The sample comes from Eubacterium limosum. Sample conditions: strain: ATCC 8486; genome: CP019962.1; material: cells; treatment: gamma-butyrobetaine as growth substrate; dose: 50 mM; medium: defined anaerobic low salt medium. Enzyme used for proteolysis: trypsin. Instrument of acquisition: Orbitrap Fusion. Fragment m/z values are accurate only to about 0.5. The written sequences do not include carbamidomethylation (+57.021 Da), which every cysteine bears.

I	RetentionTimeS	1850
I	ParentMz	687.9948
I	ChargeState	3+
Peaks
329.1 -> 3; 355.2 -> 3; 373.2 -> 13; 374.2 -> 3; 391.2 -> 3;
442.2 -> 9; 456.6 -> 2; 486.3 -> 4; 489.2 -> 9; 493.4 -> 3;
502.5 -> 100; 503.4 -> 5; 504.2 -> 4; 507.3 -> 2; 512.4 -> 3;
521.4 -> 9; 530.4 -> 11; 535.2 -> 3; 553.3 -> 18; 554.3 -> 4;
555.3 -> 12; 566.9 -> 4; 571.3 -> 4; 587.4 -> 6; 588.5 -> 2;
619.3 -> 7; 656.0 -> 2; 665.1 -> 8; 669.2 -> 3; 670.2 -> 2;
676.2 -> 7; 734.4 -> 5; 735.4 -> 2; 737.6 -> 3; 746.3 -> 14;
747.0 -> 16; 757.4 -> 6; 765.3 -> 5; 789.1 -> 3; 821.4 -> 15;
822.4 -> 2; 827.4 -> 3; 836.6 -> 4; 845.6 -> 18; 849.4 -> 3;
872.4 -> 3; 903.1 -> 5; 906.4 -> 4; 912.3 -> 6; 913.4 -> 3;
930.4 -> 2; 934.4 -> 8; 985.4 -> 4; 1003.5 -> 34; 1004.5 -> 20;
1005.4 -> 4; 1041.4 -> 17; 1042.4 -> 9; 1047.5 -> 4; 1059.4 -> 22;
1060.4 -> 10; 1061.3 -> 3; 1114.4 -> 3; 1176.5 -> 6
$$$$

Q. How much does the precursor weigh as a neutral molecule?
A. 2060.963 Da, obtained as 3 × (m/z − 1.00728).

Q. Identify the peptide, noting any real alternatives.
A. EKDPTPDFEPGDFTLPEK
Assignment confidence: 0.99

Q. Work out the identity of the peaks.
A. 486.3: y4, 587.4: y5, 734.4: y6, 849.4: y7, 906.4: y8, 1003.5: y9, 502.5: y9^2+, 566.9: y10^2+, 746.3: y13^2+, 903.1: y16^2+, 571.3: b5, 930.4: b8, 1059.4: b9, 530.4: b9^2+, 665.1: b12^2+, 553.3: b5-H2O, 765.3: b7-H2O, 1041.4: b9-H2O, 521.4: b9-H2O^2+, 442.2: a4, 373.2: y3 or b3, 845.6: y15^2+ or b15^2+, 588.5: y5 13C, 735.4: y6 13C, 1004.5: y9 13C, 1042.4: b9-H2O 13C, 1060.4: b9 13C

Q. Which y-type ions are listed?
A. y4, y5, y6, y7, y8, y9, y10, y13 and y16.

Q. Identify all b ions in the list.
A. b5, b8, b9 and b12.

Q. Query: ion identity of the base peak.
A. m/z 502.5, ion y9^2+, the last 9 residues (PGDFTLPEK), charge 2+.

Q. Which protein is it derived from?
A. BCCT family transporter (PTZ04_18750, A0ABT5UVC4), residues 508 to 525 (shared; other genes: 1).